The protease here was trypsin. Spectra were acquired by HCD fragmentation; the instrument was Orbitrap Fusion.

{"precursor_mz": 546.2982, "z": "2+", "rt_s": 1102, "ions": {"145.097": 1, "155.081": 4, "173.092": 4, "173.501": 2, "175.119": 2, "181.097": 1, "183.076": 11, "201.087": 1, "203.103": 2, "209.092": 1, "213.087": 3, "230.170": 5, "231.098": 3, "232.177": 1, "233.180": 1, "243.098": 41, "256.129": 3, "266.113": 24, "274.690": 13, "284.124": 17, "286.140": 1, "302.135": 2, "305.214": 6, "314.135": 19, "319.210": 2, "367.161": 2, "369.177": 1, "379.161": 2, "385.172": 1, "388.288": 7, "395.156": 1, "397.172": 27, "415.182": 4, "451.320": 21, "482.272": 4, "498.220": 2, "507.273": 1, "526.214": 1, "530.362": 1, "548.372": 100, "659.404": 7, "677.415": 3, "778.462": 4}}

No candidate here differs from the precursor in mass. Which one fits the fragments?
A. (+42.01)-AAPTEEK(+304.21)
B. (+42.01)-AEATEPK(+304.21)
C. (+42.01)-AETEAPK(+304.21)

B fits best. Matching b and y ions: 1 for A, 7 for B and 3 for C.

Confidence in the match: 0.99
Peaks accounted for: AT-CO internal = 145.097, AT-H2O internal = 155.081, AT internal = 173.092, EA-H2O internal = 183.076, EA internal = 201.087, TE-CO internal = 203.103, TE-H2O internal = 213.087, TE internal = 231.098, b2 = 243.098, EAT-H2O internal = 284.124, a3 = 286.140, EAT internal = 302.135, intact tag = 305.214, b3 = 314.135, b4-H2O = 397.172, b4 = 415.182, y1 = 451.320, b5-H2O = 526.214, y2-H2O = 530.362, y2 = 548.372, y3-H2O = 659.404, y3 = 677.415, y4 = 778.462